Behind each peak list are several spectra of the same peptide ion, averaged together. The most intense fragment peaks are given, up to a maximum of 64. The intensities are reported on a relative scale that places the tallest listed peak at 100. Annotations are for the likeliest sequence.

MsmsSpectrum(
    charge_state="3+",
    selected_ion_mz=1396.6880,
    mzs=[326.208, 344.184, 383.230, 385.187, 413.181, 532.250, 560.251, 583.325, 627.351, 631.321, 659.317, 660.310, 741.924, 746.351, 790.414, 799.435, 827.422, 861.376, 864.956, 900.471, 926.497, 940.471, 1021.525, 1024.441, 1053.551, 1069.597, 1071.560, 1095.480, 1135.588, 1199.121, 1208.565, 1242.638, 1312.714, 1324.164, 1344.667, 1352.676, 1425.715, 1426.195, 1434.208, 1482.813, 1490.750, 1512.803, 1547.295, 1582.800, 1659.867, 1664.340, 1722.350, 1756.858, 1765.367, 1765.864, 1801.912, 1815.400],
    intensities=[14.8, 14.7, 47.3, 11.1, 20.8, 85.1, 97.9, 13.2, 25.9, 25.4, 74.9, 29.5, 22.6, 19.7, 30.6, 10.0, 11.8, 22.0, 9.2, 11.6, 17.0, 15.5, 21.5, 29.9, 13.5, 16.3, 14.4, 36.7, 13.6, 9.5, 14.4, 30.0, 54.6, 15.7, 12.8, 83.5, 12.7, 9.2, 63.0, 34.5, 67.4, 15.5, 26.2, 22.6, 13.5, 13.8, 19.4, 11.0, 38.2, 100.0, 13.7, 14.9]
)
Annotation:
1069.597: y10
741.924: y14++
799.435: y15++ +D
864.956: y16++ +M
900.471: y17++ +A
1021.525: y19++ +NQ
1199.121: y22++ +QQV
1242.638: y23++ +S
1324.164: y24++ +Y
1352.676: y25++ +G
1434.208: y26++ +Y
1490.750: y27++ +L
1547.295: y28++ +I
1582.800: y29++ +A
1664.340: y30++ +Y
413.181: b4
560.251: b5 +F
659.317: b6 +V
746.351: b7 +S
861.376: b8 +D
1024.441: b9 +Y
1095.480: b10 +A
1208.565: b11 +I
385.187: a4
532.250: a5
631.321: a6
660.310: b6 13C
What it could be:
1) Q[-17.0265]FGPFVSDYAILYGYSQQVNQAMDSGLRPVVDSVNAIR	confident
Modifications: cyclisation to pyroglutamate on Q1
Molecular formula: C188H283N49O58S
Calculated monoisotopic mass: 4187.0422 Da
Bond coverage: 19 of 37
Source protein: Uncharacterized protein YiaF (yiaF, P0ADK0)
Protein positions: 62-99
Protein's organism: Escherichia coli
Order taken from the database: Q1-P4, Q17-V19, N20-Q21, S25-R28, P29-R38

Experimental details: The sample originates from Escherichia coli. The fragmentation method was HCD.